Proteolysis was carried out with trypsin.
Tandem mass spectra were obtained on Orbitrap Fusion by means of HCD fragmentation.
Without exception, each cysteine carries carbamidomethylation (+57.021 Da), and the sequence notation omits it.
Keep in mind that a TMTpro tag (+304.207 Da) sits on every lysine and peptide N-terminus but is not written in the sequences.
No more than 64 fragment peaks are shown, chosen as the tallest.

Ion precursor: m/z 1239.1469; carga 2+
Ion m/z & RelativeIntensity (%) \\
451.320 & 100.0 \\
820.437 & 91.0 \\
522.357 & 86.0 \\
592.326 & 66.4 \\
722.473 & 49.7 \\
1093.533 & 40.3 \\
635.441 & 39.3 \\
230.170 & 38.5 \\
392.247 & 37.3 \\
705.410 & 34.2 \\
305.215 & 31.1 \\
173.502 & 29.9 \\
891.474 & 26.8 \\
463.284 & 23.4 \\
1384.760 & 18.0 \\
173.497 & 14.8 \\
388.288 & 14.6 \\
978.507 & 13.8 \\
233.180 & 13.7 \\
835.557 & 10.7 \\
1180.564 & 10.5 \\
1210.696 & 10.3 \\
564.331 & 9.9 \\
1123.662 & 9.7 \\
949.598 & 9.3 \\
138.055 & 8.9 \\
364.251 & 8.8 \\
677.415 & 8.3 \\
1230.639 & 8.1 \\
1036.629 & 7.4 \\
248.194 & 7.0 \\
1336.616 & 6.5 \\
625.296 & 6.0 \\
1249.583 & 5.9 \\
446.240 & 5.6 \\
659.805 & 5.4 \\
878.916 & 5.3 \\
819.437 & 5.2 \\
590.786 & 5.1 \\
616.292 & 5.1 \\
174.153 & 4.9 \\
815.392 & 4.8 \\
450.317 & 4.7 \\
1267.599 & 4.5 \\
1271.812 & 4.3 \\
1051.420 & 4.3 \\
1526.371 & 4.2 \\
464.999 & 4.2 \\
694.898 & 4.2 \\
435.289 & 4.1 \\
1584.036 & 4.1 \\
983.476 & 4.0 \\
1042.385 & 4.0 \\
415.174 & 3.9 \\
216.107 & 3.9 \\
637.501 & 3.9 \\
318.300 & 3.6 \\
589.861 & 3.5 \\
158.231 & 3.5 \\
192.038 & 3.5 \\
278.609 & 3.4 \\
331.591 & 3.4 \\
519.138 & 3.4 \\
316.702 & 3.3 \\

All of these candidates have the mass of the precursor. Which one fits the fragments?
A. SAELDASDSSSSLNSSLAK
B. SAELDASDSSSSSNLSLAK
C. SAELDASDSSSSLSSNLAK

SAELDASDSSSSSNLSLAK, candidate B. Match counts for b and y ions: 18 for A, 20 for B and 17 for C.

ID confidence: 99%
What each peak is: tag ion (305.22), a1 (364.25), b1 (392.25), a2 (435.29), y1 (451.32), b2 (463.28), y2 (522.36), a3 (564.33), b3 (592.33), y3 (635.44), a4 (677.42), b4 (705.41), y4 (722.47), b5 (820.44), y5 (835.56), b6 (891.47), y6 (949.60), b7 (978.51), y7 (1036.63), b8 (1093.53), y8 (1123.66), b9 (1180.56), y9 (1210.70), prec-17^2 (1230.64), b10-18 (1249.58), b10 (1267.60), b11-18 (1336.62), y11 (1384.76)